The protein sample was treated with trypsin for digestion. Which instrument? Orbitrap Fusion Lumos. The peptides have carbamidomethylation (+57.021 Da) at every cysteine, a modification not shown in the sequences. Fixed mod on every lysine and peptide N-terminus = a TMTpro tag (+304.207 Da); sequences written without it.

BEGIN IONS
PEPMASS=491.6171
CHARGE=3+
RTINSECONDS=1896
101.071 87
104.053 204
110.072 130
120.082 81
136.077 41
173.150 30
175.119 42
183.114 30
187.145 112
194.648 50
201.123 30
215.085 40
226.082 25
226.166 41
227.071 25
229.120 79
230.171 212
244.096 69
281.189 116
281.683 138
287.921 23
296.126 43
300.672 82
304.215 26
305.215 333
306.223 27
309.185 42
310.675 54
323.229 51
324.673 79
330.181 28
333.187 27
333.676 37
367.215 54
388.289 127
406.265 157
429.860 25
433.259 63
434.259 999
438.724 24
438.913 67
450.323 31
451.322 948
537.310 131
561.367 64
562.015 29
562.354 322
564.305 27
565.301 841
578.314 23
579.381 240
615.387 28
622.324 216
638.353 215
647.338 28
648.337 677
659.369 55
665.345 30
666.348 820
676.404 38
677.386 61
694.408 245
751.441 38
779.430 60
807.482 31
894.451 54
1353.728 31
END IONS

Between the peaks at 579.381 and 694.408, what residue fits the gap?
Delta = 115.027; match: aspartate (D) (residue mass 115.027).

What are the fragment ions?
451.322 = y1; 226.166 = y1++; 579.381 = y2; 694.408 = y3; 434.259 = b1; 565.301 = b2; 666.348 = b3; 779.430 = b4; 894.451 = b5; 561.367 = y2-H2O; 562.354 = y2-NH3; 281.683 = y2-NH3++; 676.404 = y3-H2O; 677.386 = y3-NH3; 648.337 = b3-H2O; 406.265 = a1; 537.310 = a2; 638.353 = a3; 751.441 = a4; 201.123 = int LD-CO; 229.120 = int LD; 244.096 = int DQ; 101.071 = immonium Q; 104.053 = immonium M; 305.215 = tag ion

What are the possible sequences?
EMTLDQK
Probability: 99%

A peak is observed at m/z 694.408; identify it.
For m/z 694.408, the assignment is y3: the last 3 residues (DQK), charge 1+.